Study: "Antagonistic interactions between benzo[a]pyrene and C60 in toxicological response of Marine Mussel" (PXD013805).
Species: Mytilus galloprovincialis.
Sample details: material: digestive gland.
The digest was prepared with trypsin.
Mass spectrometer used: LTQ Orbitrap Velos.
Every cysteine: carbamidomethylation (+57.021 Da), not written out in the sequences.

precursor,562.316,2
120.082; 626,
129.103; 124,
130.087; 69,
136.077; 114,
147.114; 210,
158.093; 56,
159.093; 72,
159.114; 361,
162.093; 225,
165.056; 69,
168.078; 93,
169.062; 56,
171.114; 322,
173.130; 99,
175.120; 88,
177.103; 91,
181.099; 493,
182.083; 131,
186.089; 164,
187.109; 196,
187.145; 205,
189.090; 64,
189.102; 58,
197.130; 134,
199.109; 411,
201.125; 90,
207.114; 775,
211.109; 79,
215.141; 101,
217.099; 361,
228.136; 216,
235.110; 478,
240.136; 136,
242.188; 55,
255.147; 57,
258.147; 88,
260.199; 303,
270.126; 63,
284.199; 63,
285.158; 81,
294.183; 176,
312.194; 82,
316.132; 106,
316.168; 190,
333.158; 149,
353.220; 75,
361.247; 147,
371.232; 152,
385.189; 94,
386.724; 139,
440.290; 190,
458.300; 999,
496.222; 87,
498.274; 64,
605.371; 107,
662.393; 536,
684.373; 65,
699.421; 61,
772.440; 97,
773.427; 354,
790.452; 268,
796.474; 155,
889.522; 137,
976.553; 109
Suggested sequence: FSVQGFPTIK (confidence 99%)
Modifications: none
Monoisotopic mass: 1122.6073 Da
Backbone bonds with an ion: 9 of 9
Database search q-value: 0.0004
Protein: protein disulfide-isomerase (MGAL_10B043772, A0A8B6FXU3)
Precursor neutral mass: 1122.617 Da
Residues whose order the peaks leave open: none
Annotated peaks:
120.082; 626 immonium F,
129.103; 124 y1-H2O,
130.087; 69 y1-NH3,
136.077; 114 ?,
147.114; 210 y1,
158.093; 56 QG-CO internal,
159.093; 72 ?,
159.114; 361 SV-CO internal,
162.093; 225 ?,
165.056; 69 ?,
168.078; 93 ?,
169.062; 56 ?,
171.114; 322 PT-CO internal,
173.130; 99 ?,
175.120; 88 ?,
177.103; 91 ?,
181.099; 493 PT-H2O internal,
182.083; 131 ?,
186.089; 164 QG internal,
187.109; 196 SV internal,
187.145; 205 TI-CO internal,
189.090; 64 ?,
189.102; 58 ?,
197.130; 134 TI-H2O internal,
199.109; 411 PT internal,
201.125; 90 ?,
207.114; 775 a2,
211.109; 79 ?,
215.141; 101 TI internal,
217.099; 361 b2-H2O,
228.136; 216 VQ internal,
235.110; 478 b2,
240.136; 136 ?,
242.188; 55 y2-H2O,
255.147; 57 ?,
258.147; 88 ?,
260.199; 303 y2,
270.126; 63 ?,
284.199; 63 ?,
285.158; 81 VQG internal,
294.183; 176 y5-H2O²⁺,
312.194; 82 PTI internal,
316.132; 106 ?,
316.168; 190 b3-H2O,
333.158; 149 QGF internal,
353.220; 75 ?,
361.247; 147 y3,
371.232; 152 ?,
385.189; 94 ?,
386.724; 139 y7-H2O²⁺,
440.290; 190 y4-H2O,
458.300; 999 y4,
496.222; 87 ?,
498.274; 64 ?,
605.371; 107 y5,
662.393; 536 y6,
684.373; 65 ?,
699.421; 61 ?,
772.440; 97 y7-H2O,
773.427; 354 y7-NH3,
790.452; 268 y7,
796.474; 155 ?,
889.522; 137 y8,
976.553; 109 y9